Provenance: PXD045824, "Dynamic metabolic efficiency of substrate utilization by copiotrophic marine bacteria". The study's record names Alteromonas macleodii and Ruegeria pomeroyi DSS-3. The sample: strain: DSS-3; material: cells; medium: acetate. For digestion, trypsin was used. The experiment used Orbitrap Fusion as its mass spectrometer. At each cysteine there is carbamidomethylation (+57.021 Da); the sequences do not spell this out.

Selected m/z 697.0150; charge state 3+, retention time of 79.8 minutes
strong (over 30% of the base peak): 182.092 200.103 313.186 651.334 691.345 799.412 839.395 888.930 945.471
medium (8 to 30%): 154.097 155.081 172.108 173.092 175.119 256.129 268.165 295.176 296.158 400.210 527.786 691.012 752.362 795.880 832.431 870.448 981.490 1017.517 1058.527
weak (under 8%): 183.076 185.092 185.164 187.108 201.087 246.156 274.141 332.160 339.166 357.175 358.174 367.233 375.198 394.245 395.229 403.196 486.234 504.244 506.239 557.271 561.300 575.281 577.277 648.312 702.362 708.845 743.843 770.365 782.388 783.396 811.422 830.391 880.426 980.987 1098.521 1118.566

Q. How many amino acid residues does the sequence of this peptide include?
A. Peptide length = 20 residues.

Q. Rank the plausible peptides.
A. QAIVSSSDSRPEALAAMAER
Confidence in the match: high, 99%
Could also be: n/a

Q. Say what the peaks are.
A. 172.108 -> a2+, 175.119 -> y1+, 182.092 -> b2-H2O+, 183.076 -> b2-NH3+, 187.108 -> int VS, 200.103 -> b2+, 201.087 -> int EA, 295.176 -> b3-H2O+, 296.158 -> b3-NH3+, 313.186 -> b3+, 358.174 -> y3-NH3+, 375.198 -> y3+, 394.245 -> b4-H2O+, 395.229 -> b4-NH3+, 506.239 -> y4+, 577.277 -> y5+, 648.312 -> y6+, 651.334 -> y12++, 691.012 -> parent-H2O+++, 691.345 -> parent-NH3+++, 708.845 -> y13++, 743.843 -> y14-NH3++, 752.362 -> y14++, 770.365 -> b8-H2O+, 783.396 -> b16-H2O++, 795.880 -> y15++, 830.391 -> y16-H2O++, 832.431 -> y8+, 839.395 -> y16++, 888.930 -> y17++, 945.471 -> y18++, 980.987 -> y19++, 981.490 -> y19++ isotope, 1058.527 -> y10+
Likely co-fragmented peptide: TATTFAPPVMEAR (2+, m/z 696.35): 173.092 -> b2+, 246.156 -> y2+, 274.141 -> b3+, 702.362 -> y6+, 799.412 -> y7+, 870.448 -> y8+, 1017.517 -> y9+, 1118.566 -> y10+